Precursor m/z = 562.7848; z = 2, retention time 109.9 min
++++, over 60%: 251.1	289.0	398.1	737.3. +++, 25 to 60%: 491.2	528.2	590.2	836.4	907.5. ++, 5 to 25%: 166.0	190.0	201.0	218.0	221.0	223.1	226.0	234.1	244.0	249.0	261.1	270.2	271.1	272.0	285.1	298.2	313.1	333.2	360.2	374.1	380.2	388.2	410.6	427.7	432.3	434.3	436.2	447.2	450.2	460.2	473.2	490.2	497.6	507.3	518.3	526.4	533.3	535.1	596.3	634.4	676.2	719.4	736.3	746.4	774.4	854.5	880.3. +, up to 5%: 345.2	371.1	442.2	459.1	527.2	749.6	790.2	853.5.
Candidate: C(cam)GAVFVGTWK
Confidence in the match: 0.99
Modifications: carbamidomethylation on C1
Molecular formula: C52H77N13O13S
Calculated monoisotopic mass: 1123.5485 Da
Error: +5.9 ppm
Explained intensity: 47%
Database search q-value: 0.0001
Order not shown by the fragments: C1-G2, W9-K10
Interpreted peaks: a(2) = 190.0, b(2) = 218.0, a(3) = 261.1, b(3) = 289.0, y(2) = 333.2, a(4) or y(6)-H2O++ = 360.2, b(4) = 388.2, y(3) = 434.3, y(4)-H2O = 473.2, y(4) = 491.2, b(5) = 535.1, y(5) = 590.2, b(6) = 634.4, y(6)-H2O = 719.4, y(6) = 737.3, y(7) = 836.4, y(8) = 907.5

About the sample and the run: The sample material stems from Leishmania donovani. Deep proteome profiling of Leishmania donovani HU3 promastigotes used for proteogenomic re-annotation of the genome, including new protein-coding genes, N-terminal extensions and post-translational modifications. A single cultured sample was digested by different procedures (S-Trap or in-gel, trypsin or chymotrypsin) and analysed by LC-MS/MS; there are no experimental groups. Mid-log promastigotes lysed in SDS/urea buffer; S-Trap trypsin digestion or short-run SDS-PAGE in-gel digestion with trypsin or chymotrypsin; C18 desalting; nanoLC (180 min gradient, C18) on LTQ-Orbitrap Velos Pro, top-20 DDA with dynamic exclusion. Conditions of this sample: strain: HU3; material: promastigote cells; time: mid-logarithmic growth phase; medium: RPMI with 10% fetal bovine serum and hemin. Digestion protease: trypsin. The measurements were made on LTQ Orbitrap Velos. Low-resolution MS/MS; allow 0.5 m/z on fragment masses.